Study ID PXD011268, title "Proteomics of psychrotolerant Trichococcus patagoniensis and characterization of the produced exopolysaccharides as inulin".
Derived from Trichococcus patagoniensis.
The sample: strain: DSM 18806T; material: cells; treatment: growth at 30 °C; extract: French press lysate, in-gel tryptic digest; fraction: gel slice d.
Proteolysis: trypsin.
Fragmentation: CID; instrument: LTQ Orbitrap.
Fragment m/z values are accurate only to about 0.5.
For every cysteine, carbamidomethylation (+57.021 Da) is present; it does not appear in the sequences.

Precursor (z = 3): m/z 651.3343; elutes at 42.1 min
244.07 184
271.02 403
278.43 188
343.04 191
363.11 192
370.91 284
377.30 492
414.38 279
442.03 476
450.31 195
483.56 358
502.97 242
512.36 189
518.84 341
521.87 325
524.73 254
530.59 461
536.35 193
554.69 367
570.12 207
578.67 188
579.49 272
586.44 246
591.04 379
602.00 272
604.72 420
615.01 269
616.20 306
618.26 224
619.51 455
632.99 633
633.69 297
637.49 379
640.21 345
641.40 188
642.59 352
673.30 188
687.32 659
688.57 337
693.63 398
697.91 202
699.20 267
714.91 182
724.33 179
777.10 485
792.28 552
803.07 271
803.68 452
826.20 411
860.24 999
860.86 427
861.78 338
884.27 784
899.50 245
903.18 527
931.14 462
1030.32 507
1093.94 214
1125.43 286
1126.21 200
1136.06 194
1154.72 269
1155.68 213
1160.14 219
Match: ALGAFVDETQQNVEGFVK (good)
Modified residues: none; Formula: C87H134N22O29; Backbone bonds with an ion: 6 of 17; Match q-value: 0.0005; Source protein: Argininosuccinate synthase (argG, A0A2T5IMJ8); Observed mass: 1950.981 Da; Order taken from the database: A1-L2, G3-D7, E8-T9, N12-V13, G15-K18
Marked peaks: 450.31 y4+ | 524.73 y9++ | 579.49 y5+ | 640.21 y11++ | 687.32 b13++ | 792.28 y7+ | 884.27 y16++